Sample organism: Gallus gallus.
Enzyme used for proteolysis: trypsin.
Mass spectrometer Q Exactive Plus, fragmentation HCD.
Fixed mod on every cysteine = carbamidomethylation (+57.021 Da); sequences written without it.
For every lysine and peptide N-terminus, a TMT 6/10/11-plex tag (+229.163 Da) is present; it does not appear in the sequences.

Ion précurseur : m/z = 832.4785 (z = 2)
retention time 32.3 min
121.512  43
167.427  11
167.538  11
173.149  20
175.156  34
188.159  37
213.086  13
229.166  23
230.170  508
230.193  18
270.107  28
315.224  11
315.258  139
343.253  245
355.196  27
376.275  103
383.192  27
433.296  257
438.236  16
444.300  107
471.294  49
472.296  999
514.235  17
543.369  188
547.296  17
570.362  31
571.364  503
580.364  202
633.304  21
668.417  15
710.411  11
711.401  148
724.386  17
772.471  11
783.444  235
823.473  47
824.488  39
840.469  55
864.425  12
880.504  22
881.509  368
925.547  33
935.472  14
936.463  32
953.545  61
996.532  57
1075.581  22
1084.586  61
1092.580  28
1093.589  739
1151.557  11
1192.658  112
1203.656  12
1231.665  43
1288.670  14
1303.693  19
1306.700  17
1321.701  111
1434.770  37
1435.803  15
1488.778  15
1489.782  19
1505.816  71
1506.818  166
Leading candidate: LEVPDGLMFGK - 99%
PTMs: only the fixed ones
Error: +0.2 ppm
From protein: CD166 antigen (ALCAM, P42292)
Position in protein: 51-61
Precursor neutral mass: 1662.942 Da
Residues the ladder does not order: none
Interpreted peaks:
121.512  43 <?>
167.427  11 <?>
167.538  11 <?>
173.149  20 <?>
175.156  34 <?>
188.159  37 <?>
213.086  13 <PD internal>
229.166  23 <?>
230.170  508 <whole tag>
230.193  18 <?>
270.107  28 <PDG internal>
315.224  11 <?>
315.258  139 <a1>
343.253  245 <b1>
355.196  27 <?>
376.275  103 <y1>
383.192  27 <PDGL internal>
433.296  257 <y2>
438.236  16 <?>
444.300  107 <a2>
471.294  49 <?>
472.296  999 <b2>
514.235  17 <PDGLM internal>
543.369  188 <a3>
547.296  17 <y8^2>
570.362  31 <?>
571.364  503 <b3>
580.364  202 <y3>
633.304  21 <?>
668.417  15 <b4>
710.411  11 <?>
711.401  148 <y4>
724.386  17 <?>
772.471  11 <?>
783.444  235 <b5>
823.473  47 <p-H2O^2>
824.488  39 <y5>
840.469  55 <b6>
864.425  12 <?>
880.504  22 <?>
881.509  368 <y6>
925.547  33 <a7>
935.472  14 <?>
936.463  32 <?>
953.545  61 <b7>
996.532  57 <y7>
1075.581  22 <y8-H2O>
1084.586  61 <b8>
1092.580  28 <?>
1093.589  739 <y8>
1151.557  11 <?>
1192.658  112 <y9>
1203.656  12 <a9>
1231.665  43 <b9>
1288.670  14 <b10>
1303.693  19 <y10-H2O>
1306.700  17 <?>
1321.701  111 <y10>
1434.770  37 <?>
1435.803  15 <?>
1488.778  15 <?>
1489.782  19 <?>
1505.816  71 <?>
1506.818  166 <?>